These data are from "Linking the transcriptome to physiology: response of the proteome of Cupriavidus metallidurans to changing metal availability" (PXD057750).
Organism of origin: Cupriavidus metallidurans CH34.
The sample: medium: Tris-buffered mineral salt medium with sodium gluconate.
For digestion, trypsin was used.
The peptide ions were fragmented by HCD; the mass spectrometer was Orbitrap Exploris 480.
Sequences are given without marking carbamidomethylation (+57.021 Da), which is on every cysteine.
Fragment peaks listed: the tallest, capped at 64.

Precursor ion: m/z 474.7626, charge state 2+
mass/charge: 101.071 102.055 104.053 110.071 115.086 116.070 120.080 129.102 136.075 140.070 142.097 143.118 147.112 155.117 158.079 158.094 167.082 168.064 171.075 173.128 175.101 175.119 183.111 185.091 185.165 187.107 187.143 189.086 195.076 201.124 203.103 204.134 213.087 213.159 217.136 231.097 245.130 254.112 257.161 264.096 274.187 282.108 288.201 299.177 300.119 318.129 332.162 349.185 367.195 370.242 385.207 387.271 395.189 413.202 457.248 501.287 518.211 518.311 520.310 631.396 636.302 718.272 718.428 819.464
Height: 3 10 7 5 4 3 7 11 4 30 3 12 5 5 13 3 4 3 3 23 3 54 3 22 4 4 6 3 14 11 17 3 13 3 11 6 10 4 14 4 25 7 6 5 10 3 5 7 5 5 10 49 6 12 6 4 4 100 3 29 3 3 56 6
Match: ETSLMIVR
Conf.: 0.99
Modifications: none
Formula: C40H73N11O13S
Matched intensity: 67%
Bond coverage: 6 of 7
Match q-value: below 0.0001
Taxon: Cupriavidus metallidurans
Observed mass: 947.511 Da
Fragment ions: 518.311: y4+, 718.428: y6+, 175.119: y1+, 387.271: y3+, 631.396: y5+, 274.187: y2+, 173.128: int(SL-CO), 203.103: a2+, 257.161: y2-NH3+, 213.087: b2-H2O+, 413.202: b4-H2O+, 217.136: int(LM-CO), 201.124: int(SL), 245.130: int(LM), 102.055: a1+, 300.119: b3-H2O+, 104.053: imm. M, 231.097: b2+, 370.242: y3-NH3+, 332.162: int(SLM), 185.165: int(IV-CO), 501.287: y4-NH3+, 213.159: int(IV), 158.094: y1-NH3+, 189.086: int(TS), 183.111: int(SL-H2O), 171.075: int(TS-H2O), 318.129: b3+